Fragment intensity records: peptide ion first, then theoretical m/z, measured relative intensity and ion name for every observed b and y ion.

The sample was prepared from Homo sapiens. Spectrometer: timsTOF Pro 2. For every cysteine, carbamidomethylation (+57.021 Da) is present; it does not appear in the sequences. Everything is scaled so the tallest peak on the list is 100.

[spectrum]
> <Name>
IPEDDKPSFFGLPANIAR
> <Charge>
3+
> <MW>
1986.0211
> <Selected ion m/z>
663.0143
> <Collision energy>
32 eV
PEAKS
246.156/65.09 [y(2)+]; 321.190/87.79 [y(6)++]; 359.240/45.68 [y(3)+]; 473.283/91.02 [y(4)+]; 588.782/44.60 [b(10)++]; 617.293/58.25 [b(11)++]; 641.373/81.64 [y(6)+]; 698.336/32.74 [b(6)+]; 811.478/100.00 [y(8)+]; 824.428/61.87 [y(15)++];
882.420/24.46 [b(8)+]; 888.949/60.45 [y(16)++]; 937.476/51.07 [y(17)++]; 958.547/35.25 [y(9)+]

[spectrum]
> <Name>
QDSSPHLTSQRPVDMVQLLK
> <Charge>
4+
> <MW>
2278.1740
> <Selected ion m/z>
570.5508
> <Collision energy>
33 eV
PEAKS
260.197/39.18 [y(2)+]; 383.180/37.13 [b(7)++]; 423.741/77.54 [y(7)++]; 501.340/35.50 [y(4)+]; 599.852/67.33 [y(10)++]; 600.408/48.17 [y(5)+]; 707.398/57.96 [y(12)++]; 731.448/27.34 [y(6)+]; 757.922/100.00 [y(13)++]; 814.464/52.64 [y(14)++];
866.400/62.45 [b(8)+]; 882.993/48.56 [y(15)++]; 889.928/71.00 [b(16)++]

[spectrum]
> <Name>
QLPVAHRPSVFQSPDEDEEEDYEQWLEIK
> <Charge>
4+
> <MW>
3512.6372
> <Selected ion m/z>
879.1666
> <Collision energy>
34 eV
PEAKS
242.150/76.07 [b(2)+]; 260.197/69.58 [y(2)+]; 389.239/81.54 [y(3)+]; 408.734/97.80 [y(6)++]; 502.324/58.69 [y(4)+]; 509.308/35.33 [b(5)+]; 543.314/98.39 [b(10)++]; 688.403/32.06 [y(5)+]; 724.394/67.92 [b(13)++]; 816.461/73.93 [y(6)+];
894.955/87.50 [b(16)++]; 945.504/64.70 [y(7)+]; 952.469/82.08 [b(17)++]; 1016.990/48.90 [b(18)++]; 1081.511/59.77 [b(19)++]; 1108.567/52.20 [y(8)+]; 1146.032/53.81 [b(20)++]; 1203.546/70.12 [b(21)++]; 1223.594/42.38 [y(9)+]; 1349.599/100.00 [b(23)++];
1352.637/11.96 [y(10)+]; 1413.628/48.36 [b(24)++]

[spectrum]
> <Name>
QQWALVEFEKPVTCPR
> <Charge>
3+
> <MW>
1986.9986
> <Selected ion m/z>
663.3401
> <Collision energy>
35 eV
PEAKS
257.124/48.00 [b(2)+]; 267.129/36.45 [y(4)++]; 272.172/47.12 [y(2)+]; 429.237/71.53 [y(7)++]; 432.202/51.12 [y(3)+]; 443.204/100.00 [b(3)+]; 533.250/50.24 [y(4)+]; 567.292/56.01 [y(9)++]; 627.325/50.68 [b(5)+]; 631.814/57.76 [y(10)++];
632.318/51.56 [y(5)+]; 681.348/79.10 [y(11)++]; 729.371/70.21 [y(6)+]; 737.890/87.11 [y(12)++]; 773.408/64.89 [y(13)++]; 857.466/49.78 [y(7)+]; 866.448/86.23 [y(14)++]; 930.477/31.10 [y(15)++]; 986.509/24.44 [y(8)+]; 1133.577/43.99 [y(9)+];
1262.620/37.77 [y(10)+]

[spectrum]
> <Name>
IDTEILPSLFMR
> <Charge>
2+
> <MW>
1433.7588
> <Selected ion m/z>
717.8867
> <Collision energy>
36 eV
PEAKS
229.118/42.53 [b(2)+]; 453.228/36.50 [y(3)+]; 459.209/35.35 [b(4)+]; 566.312/34.20 [y(4)+]; 572.293/45.97 [b(5)+]; 653.344/33.06 [y(5)+]; 685.377/20.69 [b(6)+]; 750.397/100.00 [y(6)+]; 782.429/33.06 [b(7)+]; 863.481/37.94 [y(7)+];
976.565/37.06 [y(8)+]; 1105.607/20.40 [y(9)+]; 1206.655/33.91 [y(10)+]; 1321.682/29.03 [y(11)+]

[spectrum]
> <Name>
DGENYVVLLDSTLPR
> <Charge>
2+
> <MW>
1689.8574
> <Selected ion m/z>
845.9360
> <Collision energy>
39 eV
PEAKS
302.098/64.84 [b(3)+]; 385.256/62.70 [y(3)+]; 416.141/64.84 [b(4)+]; 573.336/49.73 [y(5)+]; 579.205/97.85 [b(5)+]; 678.273/79.44 [b(6)+]; 688.362/91.36 [y(6)+]; 777.341/78.91 [b(7)+]; 801.446/35.13 [y(7)+]; 890.425/61.62 [b(8)+];
914.531/77.83 [y(8)+]; 1013.599/100.00 [y(9)+]; 1112.667/14.60 [y(10)+]; 1275.731/15.14 [y(11)+]; 1518.816/30.27 [y(13)+]

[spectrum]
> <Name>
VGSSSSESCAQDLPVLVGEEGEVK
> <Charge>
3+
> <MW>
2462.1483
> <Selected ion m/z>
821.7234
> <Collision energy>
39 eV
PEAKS
246.181/17.50 [y(2)+]; 432.245/26.49 [y(4)+]; 480.256/20.85 [y(9)++]; 505.225/17.50 [b(6)+]; 529.790/27.25 [y(10)++]; 561.288/17.05 [y(5)+]; 578.316/100.00 [y(11)++]; 634.268/26.64 [b(7)+]; 634.858/5.78 [y(12)++]; 690.330/20.09 [y(6)+];
721.300/16.44 [b(8)+]; 747.352/68.95 [y(7)+]; 846.420/19.18 [y(8)+]; 871.935/18.42 [y(16)++]; 881.331/18.26 [b(9)+]; 915.451/18.26 [y(17)++]; 952.368/17.96 [b(10)+]; 959.504/26.64 [y(9)+]; 1058.573/17.65 [y(10)+]; 1080.426/12.18 [b(11)+];
1155.626/21.62 [y(11)+]; 1195.453/18.42 [b(12)+]; 1268.710/19.34 [y(12)+]; 1308.537/28.15 [b(13)+]

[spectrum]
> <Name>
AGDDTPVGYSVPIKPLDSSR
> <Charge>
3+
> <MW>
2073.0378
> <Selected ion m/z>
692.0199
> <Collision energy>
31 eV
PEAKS
244.093/18.43 [b(3)+]; 337.677/16.17 [y(6)++]; 349.183/20.69 [y(3)+]; 359.120/20.83 [b(4)+]; 401.725/19.36 [y(7)++]; 460.167/48.41 [b(5)+]; 464.210/22.28 [y(4)+]; 506.793/31.96 [y(9)++]; 556.327/15.38 [y(10)++]; 557.220/17.50 [b(6)+];
599.843/24.94 [y(11)++]; 656.289/16.71 [b(7)+]; 674.347/17.37 [y(6)+]; 681.375/18.70 [y(12)++]; 709.886/40.06 [y(13)++]; 713.310/5.97 [b(8)+]; 759.420/17.64 [y(14)++]; 802.442/14.20 [y(7)+]; 807.946/100.00 [y(15)++]; 858.470/36.33 [y(16)++];
876.373/11.54 [b(9)+]; 915.983/14.59 [y(17)++]; 973.497/13.26 [y(18)++]; 1002.008/15.92 [y(19)++]; 1012.579/10.88 [y(9)+]; 1062.474/7.16 [b(11)+]; 1111.647/10.35 [y(10)+]; 1361.742/8.89 [y(12)+]; 1418.764/7.03 [y(13)+]

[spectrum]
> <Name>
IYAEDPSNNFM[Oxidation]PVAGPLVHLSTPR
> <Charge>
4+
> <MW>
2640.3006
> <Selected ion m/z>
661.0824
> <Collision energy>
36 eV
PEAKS
277.155/41.92 [b(2)+]; 348.192/34.74 [b(3)+]; 355.701/50.93 [y(6)++]; 373.219/26.27 [y(3)+]; 460.251/52.00 [y(4)+]; 477.234/31.30 [b(4)+]; 510.303/34.23 [y(9)++]; 538.814/46.14 [y(10)++]; 573.336/63.67 [y(5)+]; 574.333/100.00 [y(11)++];
592.261/24.13 [b(5)+]; 623.867/60.21 [y(12)++]; 672.393/41.65 [y(13)++]; 710.394/90.72 [y(6)+]; 776.346/52.54 [b(7)+]; 809.463/30.49 [y(7)+]; 819.445/62.35 [y(15)++]; 890.389/28.12 [b(8)+]; 922.547/25.20 [y(8)+]; 1004.432/25.46 [b(9)+];
1019.600/28.39 [y(9)+]; 1076.621/24.13 [y(10)+]; 1147.658/24.67 [y(11)+]